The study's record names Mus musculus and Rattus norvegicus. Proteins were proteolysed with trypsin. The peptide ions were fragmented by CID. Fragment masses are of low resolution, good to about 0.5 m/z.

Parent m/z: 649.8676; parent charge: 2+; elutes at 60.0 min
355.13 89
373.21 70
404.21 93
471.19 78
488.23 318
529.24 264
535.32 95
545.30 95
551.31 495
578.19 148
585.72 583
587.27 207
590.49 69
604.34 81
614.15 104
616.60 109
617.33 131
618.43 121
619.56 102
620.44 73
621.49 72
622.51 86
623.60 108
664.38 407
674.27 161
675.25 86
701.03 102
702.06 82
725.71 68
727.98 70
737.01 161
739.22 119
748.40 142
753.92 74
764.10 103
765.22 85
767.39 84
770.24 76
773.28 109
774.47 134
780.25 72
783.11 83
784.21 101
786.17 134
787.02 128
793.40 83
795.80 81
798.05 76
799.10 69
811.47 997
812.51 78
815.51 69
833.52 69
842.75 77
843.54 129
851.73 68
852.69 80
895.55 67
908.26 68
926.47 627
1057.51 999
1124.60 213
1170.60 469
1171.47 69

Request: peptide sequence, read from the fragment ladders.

With m/z 649.8676 and charge 2+, the precursor has a neutral mass of 1297.721 Da.

y-ion series, C-terminus onward, starting at 19.018 (water plus a proton):
y 404.21: +385.19 = residues not identified by this step
y 551.31: +147.10 = F
y 664.38: +113.07 = L/I
y 811.47: +147.09 = F
y 926.47: +115.00 = D
y 1057.51: +131.04 = M
y 1170.60: +113.09 = L/I
From the end of the y ladder to the whole peptide (MH+): 128.13 = K/Q

b-ion ladder, read starting at the N-terminus, from a single proton (1.007):
b 373.21: +372.20 = tentatively W + W
b 488.23: +115.02 = D
b 748.40: +260.17 = a mass that would fit E + M, or F + L/I, or L/I + M(+15.99), or P + Y
b 895.55: +147.15 = F
b 1124.60: +229.05 = a mass that would fit D + N, or K/Q + T
Final b -> MH+ less water: 156.12 = R

Partial sequence: (K/Q)LMDFLF{229.05}R. Read L as L or I.

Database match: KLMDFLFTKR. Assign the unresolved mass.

229.05: TK, 229.143 by calculation
Its calculated mass is 1297.722 Da, and the precursor gives 1297.721.

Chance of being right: 0.99
Marked peaks: 355.13 -> b3-H2O | 373.21 -> b3 | 404.21 -> y3 | 471.19 -> b4-NH3 | 488.23 -> b4 | 529.24 -> y8^2 | 551.31 -> y4 | 585.72 -> y9^2 | 617.33 -> b5-H2O | 664.38 -> y5 | 748.40 -> b6 | 793.40 -> y6-H2O | 811.47 -> y6 | 812.51 -> y6 13C | 895.55 -> b7 | 926.47 -> y7 | 1057.51 -> y8 | 1124.60 -> b9 | 1170.60 -> y9 | 1171.47 -> y9 13C